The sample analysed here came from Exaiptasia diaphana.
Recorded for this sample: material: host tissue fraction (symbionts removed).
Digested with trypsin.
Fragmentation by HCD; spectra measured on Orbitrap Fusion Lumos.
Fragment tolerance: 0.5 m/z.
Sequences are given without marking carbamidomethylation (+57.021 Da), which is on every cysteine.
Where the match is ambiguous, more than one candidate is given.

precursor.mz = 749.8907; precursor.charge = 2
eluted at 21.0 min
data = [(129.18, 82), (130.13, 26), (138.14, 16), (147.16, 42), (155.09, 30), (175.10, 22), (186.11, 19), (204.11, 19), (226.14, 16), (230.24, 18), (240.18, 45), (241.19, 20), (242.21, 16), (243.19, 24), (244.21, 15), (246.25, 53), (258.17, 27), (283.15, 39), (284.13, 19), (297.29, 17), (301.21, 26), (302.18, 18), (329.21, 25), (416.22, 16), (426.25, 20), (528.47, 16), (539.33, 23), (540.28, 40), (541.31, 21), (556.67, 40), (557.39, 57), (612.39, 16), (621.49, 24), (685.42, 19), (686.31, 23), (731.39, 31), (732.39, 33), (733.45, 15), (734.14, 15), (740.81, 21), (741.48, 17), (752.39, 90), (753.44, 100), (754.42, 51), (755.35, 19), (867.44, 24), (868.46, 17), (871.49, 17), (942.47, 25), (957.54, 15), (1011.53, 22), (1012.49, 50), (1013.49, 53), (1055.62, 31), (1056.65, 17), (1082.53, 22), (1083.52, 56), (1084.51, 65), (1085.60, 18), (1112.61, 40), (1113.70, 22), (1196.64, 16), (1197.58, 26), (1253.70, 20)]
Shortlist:
1. GSLEGPSGKEPVDVK (prob. 0.99)
Mods: none
Calculated monoisotopic mass: 1497.7675 Da
Error: -0.4 ppm
Bond coverage: 10 of 14
Ion assignments: {"147.16": "y1", "246.25": "y2", "557.39": "y5", "686.31": "y6", "871.49": "y8", "1055.62": "y10", "528.47": "y10^2", "1112.61": "y11", "621.49": "y12^2", "258.17": "b3", "541.31": "b6", "685.42": "b8", "942.47": "b10", "1253.70": "b13", "129.18": "y1-H2O", "539.33": "y5-H2O", "240.18": "b3-H2O", "426.25": "b5-H2O", "230.24": "a3", "416.22": "a5", "1011.53": "a11", "740.81": "p-H2O^2", "1056.65": "y10 M+1", "1113.70": "y11 M+1"}